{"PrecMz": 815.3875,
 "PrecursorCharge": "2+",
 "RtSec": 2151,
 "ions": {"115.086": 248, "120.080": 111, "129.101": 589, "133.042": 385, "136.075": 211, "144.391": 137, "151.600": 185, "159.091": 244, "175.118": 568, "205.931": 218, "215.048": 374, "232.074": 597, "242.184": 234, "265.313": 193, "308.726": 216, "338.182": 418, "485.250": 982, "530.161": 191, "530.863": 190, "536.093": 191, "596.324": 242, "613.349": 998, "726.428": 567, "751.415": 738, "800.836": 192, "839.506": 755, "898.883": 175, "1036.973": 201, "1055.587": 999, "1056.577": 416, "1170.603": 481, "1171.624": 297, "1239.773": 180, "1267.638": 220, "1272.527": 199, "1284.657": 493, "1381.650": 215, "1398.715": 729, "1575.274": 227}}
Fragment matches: y1+ (175.118), y2+ (338.182), y3+ (485.250), y4+ (613.349), y5+ (726.428), y6+ (839.506), y8+ (1055.587), y9+ (1170.603), y10+ (1284.657), y11+ (1398.715), b2+ (232.074), y4-NH3+ (596.324), y10-NH3+ (1267.638), y11-NH3+ (1381.650), int. LK (242.184), Imm-F (120.080), Imm-C(cam) (133.042), Imm-Y (136.075)
Proposed peptide: AC(cam)NNDSELLKFYR (0.99)
Modifications: carbamidomethylation on C2
Theoretical neutral mass: 1628.7617 Da
Observed mass: 1628.760 Da
Stretches of unproven order: A1-C2, S6-E7

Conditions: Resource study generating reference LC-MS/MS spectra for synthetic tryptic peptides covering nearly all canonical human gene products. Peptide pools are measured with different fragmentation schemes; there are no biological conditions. Recorded for this sample: run type: standard. The fragmentation method was HCD. No biological sample was used; the peptides were synthesised.